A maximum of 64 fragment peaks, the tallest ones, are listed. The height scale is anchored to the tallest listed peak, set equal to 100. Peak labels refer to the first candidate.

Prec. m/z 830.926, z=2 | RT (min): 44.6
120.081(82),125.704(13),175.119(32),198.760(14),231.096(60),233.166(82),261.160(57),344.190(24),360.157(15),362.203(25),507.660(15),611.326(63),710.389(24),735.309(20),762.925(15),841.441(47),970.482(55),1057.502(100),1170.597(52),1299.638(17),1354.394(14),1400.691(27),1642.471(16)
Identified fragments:
y1 +R 175.119
y5 611.326
y6 +V 710.389
y7 +M 841.441
y8 +E 970.482
y9 +S 1057.502
y10 +L 1170.597
y11 +E 1299.638
y12 +T 1400.691
b2 +LF 261.160
b3 +T 362.203
a2 233.166
TE internal 231.096
EMV internal 360.157
imm(F) 120.081
Call: LFTELSEMVGHIER
Probability correct: 0.99
Formula: C73H117N19O23S
Theoretical neutral mass: 1659.8290 Da
Explained intensity: 85%
Bonds covered: 9 of 13
Protein: Toprim domain-containing protein (PF1867, Q8TZW0)
Organism: Pyrococcus furiosus
Observed mass: 1659.837 Da

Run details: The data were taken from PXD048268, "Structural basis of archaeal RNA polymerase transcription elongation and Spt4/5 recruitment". Species: Pyrococcus furiosus. Conditions of this sample: strain: HisOnly; material: His-tag affinity eluate from cell lysate; genotype: plasmid expressing 6xHis-tag only; treatment: pulldown bait: His-tag only (control); time: 12 hours growth; medium: half-strength SME with yeast extract, peptone, pyruvate; setting: 95 °C, anaerobic. Digestion was done with trypsin. For these measurements the instrument was Q Exactive HF.